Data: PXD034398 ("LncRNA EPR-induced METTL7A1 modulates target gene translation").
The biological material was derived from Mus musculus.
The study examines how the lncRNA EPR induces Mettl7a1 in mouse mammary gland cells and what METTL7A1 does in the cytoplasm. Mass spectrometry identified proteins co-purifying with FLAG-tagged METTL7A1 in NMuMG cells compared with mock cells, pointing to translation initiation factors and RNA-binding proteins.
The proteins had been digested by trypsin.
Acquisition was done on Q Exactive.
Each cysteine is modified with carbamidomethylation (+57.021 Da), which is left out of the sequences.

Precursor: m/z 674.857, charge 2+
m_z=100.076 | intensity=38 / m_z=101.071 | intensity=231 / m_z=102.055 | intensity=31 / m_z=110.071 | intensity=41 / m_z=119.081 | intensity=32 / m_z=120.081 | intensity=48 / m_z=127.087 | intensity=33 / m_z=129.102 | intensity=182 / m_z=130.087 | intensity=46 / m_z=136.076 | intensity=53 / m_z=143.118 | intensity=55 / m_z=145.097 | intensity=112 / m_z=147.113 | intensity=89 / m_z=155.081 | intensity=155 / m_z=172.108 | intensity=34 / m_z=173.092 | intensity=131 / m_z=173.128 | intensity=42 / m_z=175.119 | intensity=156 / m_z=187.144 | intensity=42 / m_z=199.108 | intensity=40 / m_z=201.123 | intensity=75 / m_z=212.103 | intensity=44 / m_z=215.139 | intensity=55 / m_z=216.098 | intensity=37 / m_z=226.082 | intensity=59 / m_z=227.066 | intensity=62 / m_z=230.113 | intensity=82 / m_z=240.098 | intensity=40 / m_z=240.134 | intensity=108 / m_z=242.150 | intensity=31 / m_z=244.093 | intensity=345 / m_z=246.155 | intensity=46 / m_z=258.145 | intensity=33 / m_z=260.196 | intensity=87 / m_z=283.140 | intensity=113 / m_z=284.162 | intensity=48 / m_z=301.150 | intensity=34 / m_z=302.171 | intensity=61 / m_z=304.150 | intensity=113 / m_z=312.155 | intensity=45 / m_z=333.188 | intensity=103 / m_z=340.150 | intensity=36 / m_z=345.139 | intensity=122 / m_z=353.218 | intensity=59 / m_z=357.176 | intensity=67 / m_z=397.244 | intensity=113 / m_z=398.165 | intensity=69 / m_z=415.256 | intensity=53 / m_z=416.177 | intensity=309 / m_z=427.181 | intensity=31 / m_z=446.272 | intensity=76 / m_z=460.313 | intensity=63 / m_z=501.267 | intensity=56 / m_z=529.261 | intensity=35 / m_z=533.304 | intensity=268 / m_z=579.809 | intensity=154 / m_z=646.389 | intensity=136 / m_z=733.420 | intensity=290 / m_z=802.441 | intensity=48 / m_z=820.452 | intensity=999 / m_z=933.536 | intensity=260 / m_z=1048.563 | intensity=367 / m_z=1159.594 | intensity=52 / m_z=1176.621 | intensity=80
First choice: ATQDISSLSLSAR
Probability: 99%
Elemental formula: C55H97N17O22 | Bonds covered: 11 of 12 | Protein: Angiomotin (Amot, Q8VHG2) | Position in protein: 293-305 | Measured neutral mass: 1347.699 Da | Residues the ladder does not order: A1-T2
Interpreted peaks: 101.07 [Imm-Q]; 145.10 [a2]; 155.08 [b2-H2O]; 173.09 [b2]; 173.13 [internal IS-CO]; 175.12 [y1]; 201.12 [internal IS]; 212.10 [internal TQ-H2O]; 216.10 [internal QD-CO]; 230.11 [internal TQ]; 244.09 [internal QD]; 246.16 [y2]; 283.14 [b3-H2O]; 301.15 [b3]; 333.19 [y3]; 345.14 [internal TQD]; 357.18 [internal QDI]; 398.17 [b4-H2O]; 416.18 [b4]; 446.27 [y4]; 501.27 [a5]; 529.26 [b5]; 533.30 [y5]; 579.81 [y11-H2O^2]; 646.39 [y6]; 733.42 [y7]; 802.44 [y8-H2O]; 820.45 [y8]; 933.54 [y9]; 1048.56 [y10]; 1159.59 [y11-NH3]; 1176.62 [y11]